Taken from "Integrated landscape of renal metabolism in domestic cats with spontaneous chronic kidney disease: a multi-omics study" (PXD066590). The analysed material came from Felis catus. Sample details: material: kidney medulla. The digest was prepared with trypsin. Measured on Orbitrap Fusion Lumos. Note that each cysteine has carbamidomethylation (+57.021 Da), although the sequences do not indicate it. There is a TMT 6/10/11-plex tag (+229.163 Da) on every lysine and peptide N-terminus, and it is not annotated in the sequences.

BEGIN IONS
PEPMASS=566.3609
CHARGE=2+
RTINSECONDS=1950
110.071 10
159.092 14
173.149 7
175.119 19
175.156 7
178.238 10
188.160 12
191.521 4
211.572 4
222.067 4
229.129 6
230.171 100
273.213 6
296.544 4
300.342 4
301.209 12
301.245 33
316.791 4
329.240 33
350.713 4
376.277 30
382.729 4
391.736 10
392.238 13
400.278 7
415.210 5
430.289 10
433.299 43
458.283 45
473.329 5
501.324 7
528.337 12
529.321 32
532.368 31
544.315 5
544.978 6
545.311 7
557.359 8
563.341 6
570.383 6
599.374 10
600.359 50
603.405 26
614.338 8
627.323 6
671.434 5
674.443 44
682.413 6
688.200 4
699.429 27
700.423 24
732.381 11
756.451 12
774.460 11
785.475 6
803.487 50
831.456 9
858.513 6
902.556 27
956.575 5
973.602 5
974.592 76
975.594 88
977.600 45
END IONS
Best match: VEAAVGK
Probability: 99%
Alternative assignments: nothing close
Mods: only the fixed ones
Mass error: +0.7 ppm
Order taken from the database: none
Peaks accounted for: 376.277 [y1 +K]; 433.299 [y2 +G]; 532.368 [y3 +V]; 603.405 [y4 +A]; 674.443 [y5 +A]; 803.487 [y6 +E]; 329.240 [b1 +V]; 458.283 [b2 +E]; 529.321 [b3 +A]; 600.359 [b4 +A]; 699.429 [b5 +V]; 756.451 [b6 +G]; 785.475 [y6-18]; 301.245 [a1]; 430.289 [a2]; 501.324 [a3]; 671.434 [a5]; 557.359 [prec-18^2+]; 230.171 [cleaved tag]